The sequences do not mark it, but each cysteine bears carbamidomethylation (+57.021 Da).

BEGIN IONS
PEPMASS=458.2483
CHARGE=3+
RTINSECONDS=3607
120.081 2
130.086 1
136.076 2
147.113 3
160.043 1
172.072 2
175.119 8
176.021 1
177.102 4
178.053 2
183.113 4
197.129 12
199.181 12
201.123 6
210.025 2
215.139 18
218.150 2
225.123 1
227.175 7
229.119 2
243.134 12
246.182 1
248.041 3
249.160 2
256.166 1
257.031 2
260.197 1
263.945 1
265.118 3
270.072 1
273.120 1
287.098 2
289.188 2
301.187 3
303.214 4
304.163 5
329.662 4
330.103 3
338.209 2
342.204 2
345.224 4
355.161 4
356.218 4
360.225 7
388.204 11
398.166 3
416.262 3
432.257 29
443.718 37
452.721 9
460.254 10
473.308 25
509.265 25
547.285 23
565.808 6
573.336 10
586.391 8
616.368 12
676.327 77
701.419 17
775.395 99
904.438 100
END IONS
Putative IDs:
#1 EILLQ(+0.98)VEDERK [99%]
Theoretical neutral mass: 1371.7246 Da
Bond coverage: 9 of 10
From protein: Myosin-11 (MYH11, P35749)
Order not fixed by the main ion series: E1-I2
Peak identities: 147.113 [y1+], 303.214 [y2+], 432.257 [y3+], 547.285 [y4+], 676.327 [y5+], 775.395 [y6+], 388.204 [y6++], 904.438 [y7+], 452.721 [y7++], 509.265 [y8++], 565.808 [y9++], 243.134 [b2+], 356.218 [b3+], 130.086 [y1-NH3+], 329.662 [y5-H2O++], 443.718 [y7-H2O++], 225.123 [b2-H2O+], 338.209 [b3-H2O+], 215.139 [a2+], 199.181 [internal-IL-CO], 201.123 [internal-Q(+0.98)V-CO], 227.175 [internal-IL], 229.119 [internal-Q(+0.98)V], 342.204 [internal-LQ(+0.98)V]

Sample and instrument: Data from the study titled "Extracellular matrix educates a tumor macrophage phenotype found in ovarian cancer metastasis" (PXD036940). Sample: Homo sapiens. Sample conditions: clinical group: ovarian cancer metastasis; extract: ECM enrichment, urea solubilization, trypsin digest. The sample was digested using trypsin. Measured on Q Exactive.